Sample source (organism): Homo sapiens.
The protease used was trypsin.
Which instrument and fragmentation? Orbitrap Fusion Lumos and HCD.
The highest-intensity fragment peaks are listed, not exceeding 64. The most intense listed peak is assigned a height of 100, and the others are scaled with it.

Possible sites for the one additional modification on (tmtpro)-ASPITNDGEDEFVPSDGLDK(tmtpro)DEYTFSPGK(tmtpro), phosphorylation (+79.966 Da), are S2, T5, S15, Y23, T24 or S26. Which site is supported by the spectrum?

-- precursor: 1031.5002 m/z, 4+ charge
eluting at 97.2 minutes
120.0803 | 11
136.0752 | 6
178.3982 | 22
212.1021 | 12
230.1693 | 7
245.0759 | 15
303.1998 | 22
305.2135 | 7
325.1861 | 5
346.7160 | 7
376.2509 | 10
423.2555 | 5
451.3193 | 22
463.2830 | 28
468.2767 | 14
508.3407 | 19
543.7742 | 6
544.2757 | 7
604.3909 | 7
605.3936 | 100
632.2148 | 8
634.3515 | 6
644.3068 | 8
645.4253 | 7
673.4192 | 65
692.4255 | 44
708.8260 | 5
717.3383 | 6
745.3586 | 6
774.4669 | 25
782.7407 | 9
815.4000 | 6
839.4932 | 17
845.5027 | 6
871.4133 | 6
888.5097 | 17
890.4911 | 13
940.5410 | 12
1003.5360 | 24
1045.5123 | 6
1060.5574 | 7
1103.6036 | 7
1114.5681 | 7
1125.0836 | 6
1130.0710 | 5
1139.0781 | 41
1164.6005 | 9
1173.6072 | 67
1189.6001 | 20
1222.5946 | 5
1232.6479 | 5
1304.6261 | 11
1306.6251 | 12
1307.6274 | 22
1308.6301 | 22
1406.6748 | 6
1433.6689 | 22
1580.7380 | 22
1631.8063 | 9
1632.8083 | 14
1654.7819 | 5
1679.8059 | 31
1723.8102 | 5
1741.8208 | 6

It is on S15, making the peptide (tmtpro)-ASPITNDGEDEFVPS(ph)DGLDK(tmtpro)DEYTFSPGK(tmtpro). y10(2+) at 890.4911, y7 at 1103.6036 and y8 at 1232.6479 will fit S15 but will not fit Y23. The assignment to S15 agrees with y10(2+) at 890.4911, y6 at 940.5410 and y7 at 1103.6036, while the assignment to T24 does not. On the basis of b5 at 774.4669, b7 at 1003.5360 and b13 at 1679.8059, the site that fits is S15, not T5.

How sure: very high, 99%
Peaks accounted for:
451.3193: y1 +K(tmtpro)
508.3407: y2 +G
605.3936: y3 +P
303.1998: y3(2+)
692.4255: y4 +S
346.7160: y4(2+)
839.4932: y5 +F
940.5410: y6 +T
1103.6036: y7 +Y
1232.6479: y8 +E
890.4911: y10(2+) +K(tmtpro)D
1222.5946: y16(2+)
815.4000: y16(3+)
376.2509: b1 +(tmtpro)-A
463.2830: b2 +S
673.4192: b4 +PI
774.4669: b5 +T
888.5097: b6 +N
1003.5360: b7 +D
1060.5574: b8 +G
1189.6001: b9 +E
1304.6261: b10 +D
1433.6689: b11 +E
1580.7380: b12 +F
1679.8059: b13 +V
1125.0836: y15-98(2+)
1173.6072: y16-98(2+)
645.4253: a4
245.0759: internal ED
120.0803: imm F
136.0752: imm Y
305.2135: tag ion